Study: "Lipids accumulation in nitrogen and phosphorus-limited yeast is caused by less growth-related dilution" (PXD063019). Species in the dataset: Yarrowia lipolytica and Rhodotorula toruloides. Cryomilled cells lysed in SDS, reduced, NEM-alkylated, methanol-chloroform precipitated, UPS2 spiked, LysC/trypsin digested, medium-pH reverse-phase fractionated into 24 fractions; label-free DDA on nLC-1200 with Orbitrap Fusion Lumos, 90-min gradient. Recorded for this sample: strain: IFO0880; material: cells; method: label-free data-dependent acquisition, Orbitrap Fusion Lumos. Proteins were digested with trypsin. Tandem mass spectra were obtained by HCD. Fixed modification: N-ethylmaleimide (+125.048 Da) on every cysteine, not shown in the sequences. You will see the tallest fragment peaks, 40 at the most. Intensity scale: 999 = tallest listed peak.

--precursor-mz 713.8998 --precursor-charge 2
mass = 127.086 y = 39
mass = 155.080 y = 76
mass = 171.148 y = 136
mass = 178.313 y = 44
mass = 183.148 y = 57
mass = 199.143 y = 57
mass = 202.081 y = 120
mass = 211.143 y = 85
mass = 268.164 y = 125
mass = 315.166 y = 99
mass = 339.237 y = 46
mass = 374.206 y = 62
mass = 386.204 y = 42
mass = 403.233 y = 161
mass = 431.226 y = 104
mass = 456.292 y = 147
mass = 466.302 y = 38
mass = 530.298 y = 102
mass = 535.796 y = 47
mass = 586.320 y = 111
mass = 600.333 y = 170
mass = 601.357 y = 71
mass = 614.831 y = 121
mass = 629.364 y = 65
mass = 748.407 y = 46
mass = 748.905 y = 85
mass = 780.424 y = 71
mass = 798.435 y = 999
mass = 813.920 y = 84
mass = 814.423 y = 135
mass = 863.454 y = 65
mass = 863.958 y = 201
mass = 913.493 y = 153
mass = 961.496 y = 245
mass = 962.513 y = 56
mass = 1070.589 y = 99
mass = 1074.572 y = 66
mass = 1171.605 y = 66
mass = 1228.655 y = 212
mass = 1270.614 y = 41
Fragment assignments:
  600.333 y5
  798.435 y7
  961.496 y8
  1074.572 y9
  586.320 y10²⁺
  1228.655 y11
  614.831 y11²⁺
  199.143 b2
  466.302 b5
  629.364 b6
  780.424 y7-H2O
  171.148 a2
  127.086 internal GP-CO
  155.080 internal GP
  183.148 internal PL-CO
  211.143 internal PL
  268.164 internal GPL
  374.206 internal PLY
  431.226 internal GPLY
Assignment: VVGPLYPTPQDLK
Assignment confidence: 0.99
Runners-up: nothing close
Modifications: none
Mass error: -1.2 ppm
Intensity explained: 60%
Bond coverage: 6 of 12
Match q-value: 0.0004
Neutral mass: 1425.785 Da
Stretches of unproven order: P7-T8, P9-K13